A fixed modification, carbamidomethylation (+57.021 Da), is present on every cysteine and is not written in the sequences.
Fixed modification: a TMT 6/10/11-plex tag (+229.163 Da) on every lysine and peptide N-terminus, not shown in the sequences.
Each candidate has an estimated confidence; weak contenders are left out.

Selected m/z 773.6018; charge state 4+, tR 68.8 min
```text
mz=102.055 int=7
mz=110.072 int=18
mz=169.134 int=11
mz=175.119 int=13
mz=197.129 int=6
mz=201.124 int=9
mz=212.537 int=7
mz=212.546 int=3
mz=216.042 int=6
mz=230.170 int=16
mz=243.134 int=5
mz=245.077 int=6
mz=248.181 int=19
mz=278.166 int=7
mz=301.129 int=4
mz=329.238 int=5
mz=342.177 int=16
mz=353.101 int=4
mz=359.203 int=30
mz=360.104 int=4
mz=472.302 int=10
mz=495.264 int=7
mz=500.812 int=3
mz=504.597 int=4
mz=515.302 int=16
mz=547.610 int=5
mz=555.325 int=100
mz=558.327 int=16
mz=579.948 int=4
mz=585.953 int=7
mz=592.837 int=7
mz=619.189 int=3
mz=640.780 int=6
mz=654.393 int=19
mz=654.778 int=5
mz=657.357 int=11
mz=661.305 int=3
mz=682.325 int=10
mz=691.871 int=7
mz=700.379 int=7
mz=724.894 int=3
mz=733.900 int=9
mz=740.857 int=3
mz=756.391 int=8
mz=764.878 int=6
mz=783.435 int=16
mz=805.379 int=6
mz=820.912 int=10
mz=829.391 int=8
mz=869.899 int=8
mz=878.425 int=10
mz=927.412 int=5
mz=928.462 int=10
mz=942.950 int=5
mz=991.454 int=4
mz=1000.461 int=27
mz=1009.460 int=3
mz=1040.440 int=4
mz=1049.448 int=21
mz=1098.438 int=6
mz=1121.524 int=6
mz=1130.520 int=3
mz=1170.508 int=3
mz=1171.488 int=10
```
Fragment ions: 175.12 = y1; 359.20 = y3; 555.33 = y5; 278.17 = y5++; 654.39 = y6; 783.44 = y7; 329.24 = b1; 515.30 = b3; 472.30 = b5++; 500.81 = b6++; 558.33 = b7++; 1098.44 = b15++; 342.18 = y3-NH3; 592.84 = b8-H3PO4++; 657.36 = b9-H3PO4++; 740.86 = b10-H3PO4++; 805.38 = b11-H3PO4++; 869.90 = b12-H3PO4++; 927.41 = b13-H3PO4++; 1049.45 = b15-H3PO4++; 1170.51 = b17-H3PO4++; 169.13 = internal-VP-CO; 197.13 = internal-VP; 243.13 = internal-LE; 245.08 = internal-ED; 360.10 = internal-DED; 102.06 = E immonium; 230.17 = intact tag
Match: VADAKGDS[+79.9663]ES[+79.9663]EEDEDLEVPVPSR 99%
Mods: phosphorylation on S8 and phosphorylation on S10; Elemental formula: C117[13C]8H203N29[15N]2O55P2; Theoretical neutral mass: 3090.3725 Da; Mass error: +1.8 ppm; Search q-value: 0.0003; From protein: cAMP-dependent protein kinase type II-alpha regulatory subunit (PRKAR2A, P13861); Organism: Homo sapiens; Observed mass: 3090.378 Da; Residues whose order the peaks leave open: A2-D3, A4-K5, S8-D15, P19-V20, P21-S22

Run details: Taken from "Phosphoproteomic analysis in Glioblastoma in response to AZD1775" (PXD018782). The sample analysed here came from Homo sapiens. The sample: strain: patient-derived xenograft line GBM84; material: glioblastoma xenograft tumour tissue; health: glioblastoma; method: TMT6plex labelling. The proteins had been digested by trypsin. MS/MS fragmentation: HCD.